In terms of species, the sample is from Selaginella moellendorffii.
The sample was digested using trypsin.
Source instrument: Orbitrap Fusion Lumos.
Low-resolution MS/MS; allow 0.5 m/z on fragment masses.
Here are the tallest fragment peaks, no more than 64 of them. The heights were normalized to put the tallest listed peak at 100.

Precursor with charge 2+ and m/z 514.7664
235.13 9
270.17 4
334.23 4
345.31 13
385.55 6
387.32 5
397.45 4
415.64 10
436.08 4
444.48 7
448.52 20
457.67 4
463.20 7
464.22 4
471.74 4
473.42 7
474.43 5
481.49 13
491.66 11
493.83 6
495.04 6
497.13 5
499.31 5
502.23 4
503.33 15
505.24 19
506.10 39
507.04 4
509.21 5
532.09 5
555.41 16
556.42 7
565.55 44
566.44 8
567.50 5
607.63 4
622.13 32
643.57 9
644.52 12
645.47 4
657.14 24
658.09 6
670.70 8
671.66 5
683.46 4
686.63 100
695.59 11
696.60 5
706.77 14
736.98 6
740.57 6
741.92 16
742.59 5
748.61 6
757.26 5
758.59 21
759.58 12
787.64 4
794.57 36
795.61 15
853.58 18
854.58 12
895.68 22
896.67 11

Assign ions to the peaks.
y2+ +TD 235.13, y3+ +V 334.23, y8+ 787.64, b8+ 695.59, b9+ +V 794.57, b10+ +T 895.68, a6+ 481.49, precursor-H2O++ 506.10, b8+ iso1 696.60, b9+ iso1 795.61, b10+ iso1 896.67

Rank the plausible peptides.
IAGGPLGEVTD 0.99

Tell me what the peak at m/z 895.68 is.
m/z 895.68 corresponds to b10+, i.e. the first 10 residues (IAGGPLGEVT), charge 1+.

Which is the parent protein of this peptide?
Chlorophyll a-b binding protein, chloroplastic (Lhcb1-2, D8QN27), residues 183 to 193 (shared; other genes: 1).

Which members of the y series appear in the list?
y2, y3 and y8.

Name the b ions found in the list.
b8, b9 and b10.